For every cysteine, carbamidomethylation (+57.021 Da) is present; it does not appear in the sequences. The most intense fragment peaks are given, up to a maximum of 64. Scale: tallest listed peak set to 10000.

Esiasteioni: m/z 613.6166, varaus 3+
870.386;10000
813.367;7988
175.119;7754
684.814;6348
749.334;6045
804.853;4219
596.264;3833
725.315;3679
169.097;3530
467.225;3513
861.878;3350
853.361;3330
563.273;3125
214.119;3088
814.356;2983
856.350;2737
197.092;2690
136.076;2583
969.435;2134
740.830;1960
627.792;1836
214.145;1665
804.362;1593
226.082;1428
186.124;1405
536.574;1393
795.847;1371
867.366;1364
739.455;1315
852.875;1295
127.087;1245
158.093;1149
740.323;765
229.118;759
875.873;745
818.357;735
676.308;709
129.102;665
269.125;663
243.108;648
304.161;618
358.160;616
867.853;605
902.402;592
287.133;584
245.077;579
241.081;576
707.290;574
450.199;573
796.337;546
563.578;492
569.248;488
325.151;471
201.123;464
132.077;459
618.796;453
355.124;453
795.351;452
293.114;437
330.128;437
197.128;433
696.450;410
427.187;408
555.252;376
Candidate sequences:
  VNQENERLMEEYER (confidence 99%)
Elemental formula: C75H119N23O29S; Precursor error: +0.8 ppm; Explained intensity: 70%; Cleavages seen: 13 of 13; Organism: Dreissena polymorpha; Order taken from the database: none
Fragment matches:
870.386;10000 y(13)^2+
813.367;7988 y(12)^2+
175.119;7754 y(1)
684.814;6348 y(10)^2+
749.334;6045 y(11)^2+
804.853;4219 y(12)-17^2+
596.264;3833 y(4)
725.315;3679 y(5)
169.097;3530 ?
467.225;3513 y(3)
861.878;3350 y(13)-17^2+
853.361;3330 ?
563.273;3125 y(8)^2+
214.119;3088 b(2)
814.356;2983 ?
856.350;2737 y(6)
197.092;2690 b(2)-17
136.076;2583 Y immonium
969.435;2134 y(7)
740.830;1960 ?
627.792;1836 y(9)^2+
214.145;1665 ?
804.362;1593 y(12)-18^2+
226.082;1428 ?
186.124;1405 a(2)
536.574;1393 ?
795.847;1371 ?
867.366;1364 ?
739.455;1315 ?
852.875;1295 ?
127.087;1245 ?
158.093;1149 y(1)-17
740.323;765 y(11)-18^2+
229.118;759 ?
875.873;745 ?
818.357;735 ?
676.308;709 y(10)-17^2+
129.102;665 ?
269.125;663 ?
243.108;648 NQ internal
304.161;618 y(2)
358.160;616 ?
867.853;605 ?
902.402;592 ?
287.133;584 y(2)-17
245.077;579 ?
241.081;576 ?
707.290;574 ?
450.199;573 y(3)-17
796.337;546 ?
563.578;492 ?
569.248;488 ?
325.151;471 b(3)-17
201.123;464 ?
132.077;459 ?
618.796;453 ?
355.124;453 ?
795.351;452 ?
293.114;437 EY internal
330.128;437 ?
197.128;433 ?
696.450;410 ?
427.187;408 ?
555.252;376 ?

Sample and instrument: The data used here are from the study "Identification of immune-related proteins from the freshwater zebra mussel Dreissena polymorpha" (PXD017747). Sample source (organism): Dreissena polymorpha. Peptides were produced with trypsin as the protease. Instrument for these spectra: Q Exactive HF.